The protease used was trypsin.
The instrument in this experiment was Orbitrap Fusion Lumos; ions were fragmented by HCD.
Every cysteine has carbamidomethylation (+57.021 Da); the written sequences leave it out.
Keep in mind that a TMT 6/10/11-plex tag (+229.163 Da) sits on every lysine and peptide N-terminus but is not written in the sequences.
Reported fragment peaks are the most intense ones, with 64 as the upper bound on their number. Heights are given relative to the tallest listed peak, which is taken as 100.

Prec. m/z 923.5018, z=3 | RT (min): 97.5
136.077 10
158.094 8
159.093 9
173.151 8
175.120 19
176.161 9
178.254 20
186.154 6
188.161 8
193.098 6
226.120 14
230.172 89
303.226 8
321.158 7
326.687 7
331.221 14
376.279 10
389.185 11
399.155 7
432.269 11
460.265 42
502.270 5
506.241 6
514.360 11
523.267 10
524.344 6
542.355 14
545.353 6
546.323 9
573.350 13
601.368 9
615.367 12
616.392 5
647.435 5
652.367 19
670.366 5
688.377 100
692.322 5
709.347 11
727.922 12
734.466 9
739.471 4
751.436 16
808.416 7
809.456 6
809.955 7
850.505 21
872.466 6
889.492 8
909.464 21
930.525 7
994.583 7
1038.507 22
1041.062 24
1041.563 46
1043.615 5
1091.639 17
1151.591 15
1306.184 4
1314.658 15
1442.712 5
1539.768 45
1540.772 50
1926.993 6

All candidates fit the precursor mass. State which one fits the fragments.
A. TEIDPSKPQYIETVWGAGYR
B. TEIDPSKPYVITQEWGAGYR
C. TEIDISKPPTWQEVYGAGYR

Answer: A, TEIDPSKPQYIETVWGAGYR.

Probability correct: 99%
Fragment assignments:
imm Y: 136.077
y1-17: 158.094
imm W: 159.093
y1: 175.120
PQ internal: 226.120
cleaved tag: 230.172
a1: 303.226
y2-17: 321.158
b1: 331.221
PQY internal: 389.185
a2: 432.269
b2: 460.265
PQYI internal: 502.270
y5-17: 506.241
y5: 523.267
PSK-18 internal: 524.344
PSK internal: 542.355
a3: 545.353
b3: 573.350
b7^2+: 615.367
b4-18: 670.366
b4: 688.377
y6-17: 692.322
y6: 709.347
b9^2+: 727.922
y7: 808.416
b10^2+: 809.456
b10^2+ isotope: 809.955
b6: 872.466
y8: 909.464
b12^2+: 930.525
y9: 1038.507
y16^2+: 1041.062
y16^2+ isotope: 1041.563
y10: 1151.591
y11: 1314.658
y12: 1442.712
y13: 1539.768
y13 isotope: 1540.772